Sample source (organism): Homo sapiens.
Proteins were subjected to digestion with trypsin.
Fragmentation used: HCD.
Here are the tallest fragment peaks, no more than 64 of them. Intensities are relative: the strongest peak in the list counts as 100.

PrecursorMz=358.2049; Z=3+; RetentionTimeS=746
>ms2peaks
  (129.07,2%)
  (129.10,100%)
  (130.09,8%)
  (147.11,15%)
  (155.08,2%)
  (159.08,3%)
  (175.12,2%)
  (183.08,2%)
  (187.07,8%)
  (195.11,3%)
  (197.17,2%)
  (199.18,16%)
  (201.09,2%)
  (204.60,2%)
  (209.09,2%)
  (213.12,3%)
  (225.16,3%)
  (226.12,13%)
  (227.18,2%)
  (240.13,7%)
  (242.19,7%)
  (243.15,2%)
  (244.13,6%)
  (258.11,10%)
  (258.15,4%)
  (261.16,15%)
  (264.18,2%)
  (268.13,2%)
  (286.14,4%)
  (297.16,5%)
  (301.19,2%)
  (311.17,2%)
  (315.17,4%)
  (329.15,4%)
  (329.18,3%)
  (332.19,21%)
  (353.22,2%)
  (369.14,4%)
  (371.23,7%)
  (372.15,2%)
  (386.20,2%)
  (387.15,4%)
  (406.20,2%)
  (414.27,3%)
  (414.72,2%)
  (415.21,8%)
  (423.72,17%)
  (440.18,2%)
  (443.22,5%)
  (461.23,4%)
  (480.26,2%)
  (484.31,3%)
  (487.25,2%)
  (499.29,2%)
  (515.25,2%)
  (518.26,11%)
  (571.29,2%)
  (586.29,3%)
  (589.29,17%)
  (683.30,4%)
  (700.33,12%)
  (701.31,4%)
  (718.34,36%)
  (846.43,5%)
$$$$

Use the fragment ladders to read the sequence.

The neutral mass of the precursor (m/z 358.2049, 3+) is 1071.593 Da.

With water plus a proton (19.018) as the starting point, the y ladder from the C-terminus reads:
y1 147.11: +128.09 = K
y2 261.16: +114.05 = N
y3 332.19: +71.03 = A
y4 461.23: +129.04 = E
y5 518.26: +57.03 = G
y6 589.29: +71.03 = A
y7 718.34: +129.05 = E
y8 846.43: +128.09 = K
Intact peptide (MH+) less the final y ion: 226.17 = a mass that would fit L/I + L/I

Series: b; read from: N-terminus; start: a proton (1.007):
b2 227.18: +226.17 = a mass that would fit L/I + L/I
b4 484.31: +257.13 = a gap that may be A + W, or E + K, or R + T (this step gives no order)

Reading, N- to C-terminus: <gap 226.17>KEAGEANK (unresolved stretches are given as masses).

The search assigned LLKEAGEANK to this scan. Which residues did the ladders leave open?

226.17 = LL (calculated 226.168)
Total: 1071.592 Da calculated, 1071.593 Da from the precursor.

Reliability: 99%
Ion assignments:
- internal-AG, 129.07
- y1-H2O, 129.10
- y1-NH3, 130.09
- y1, 147.11
- internal-GE-CO, 159.08
- internal-EA-H2O, 183.08
- internal-GE, 187.07
- a2, 199.18
- internal-EA, 201.09
- b2, 227.18
- internal-KE-H2O, 240.13
- internal-LK, 242.19
- y2-H2O, 243.15
- y2-NH3, 244.13
- internal-EAG, 258.11
- internal-KE, 258.15
- y2, 261.16
- internal-KEA-H2O, 311.17
- y3-NH3, 315.17
- internal-AGEA, 329.15
- internal-KEA, 329.18
- y3, 332.19
- internal-LKE-H2O, 353.22
- internal-LKE, 371.23
- internal-GEAN, 372.15
- internal-KEAG, 386.20
- internal-EAGE, 387.15
- y8-H2O++, 414.72
- y8-NH3++, 415.21
- y8++, 423.72
- y4-H2O, 443.22
- y4, 461.23
- y9++, 480.26
- b4, 484.31
- y5, 518.26
- y6-H2O, 571.29
- y6, 589.29
- y7-H2O, 700.33
- y7-NH3, 701.31
- y7, 718.34
- y8, 846.43